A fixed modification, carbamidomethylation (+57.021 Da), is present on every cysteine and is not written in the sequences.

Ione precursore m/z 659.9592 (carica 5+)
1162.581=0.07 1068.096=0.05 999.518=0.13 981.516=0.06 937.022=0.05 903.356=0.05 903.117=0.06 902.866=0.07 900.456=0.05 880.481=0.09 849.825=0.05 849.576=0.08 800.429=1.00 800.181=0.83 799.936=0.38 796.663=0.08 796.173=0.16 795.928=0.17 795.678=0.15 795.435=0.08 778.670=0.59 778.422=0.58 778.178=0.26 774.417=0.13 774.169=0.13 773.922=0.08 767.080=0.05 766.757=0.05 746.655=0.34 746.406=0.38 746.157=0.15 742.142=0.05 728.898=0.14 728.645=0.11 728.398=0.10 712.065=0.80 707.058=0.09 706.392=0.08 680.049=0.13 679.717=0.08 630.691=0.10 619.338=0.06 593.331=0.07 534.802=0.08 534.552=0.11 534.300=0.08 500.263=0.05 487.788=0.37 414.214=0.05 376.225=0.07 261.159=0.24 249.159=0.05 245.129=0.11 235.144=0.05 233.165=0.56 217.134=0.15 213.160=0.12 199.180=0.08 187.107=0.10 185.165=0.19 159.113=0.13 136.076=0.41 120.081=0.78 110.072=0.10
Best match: VSQALRENTYPFLAMIMLKDRRMTVVGR (prob. 0.90)
Modified residues: none
Elemental formula: C144H243N43O39S3
Monoisotopic mass: 3294.7515 Da
Precursor error: +2.4 ppm
Protein: FAS-associated factor 2 (FAF2, Q96CS3)
Protein's organism: Homo sapiens
Matched peaks:
120.08 imm(F)
136.08 imm(Y)
159.11 a2
187.11 b2
487.79 y8^2+
500.26 b9^2+
630.69 y16^3+
679.72 y17^3+
680.05 y17^3+ 13C
712.07 y18^3+
880.48 y15-17^2+
937.02 y16-17^2+
981.52 b9-18
999.52 b9
1162.58 b10

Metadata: Sample organism: Homo sapiens. Protein cleavage by trypsin. The peptide ions were fragmented by HCD.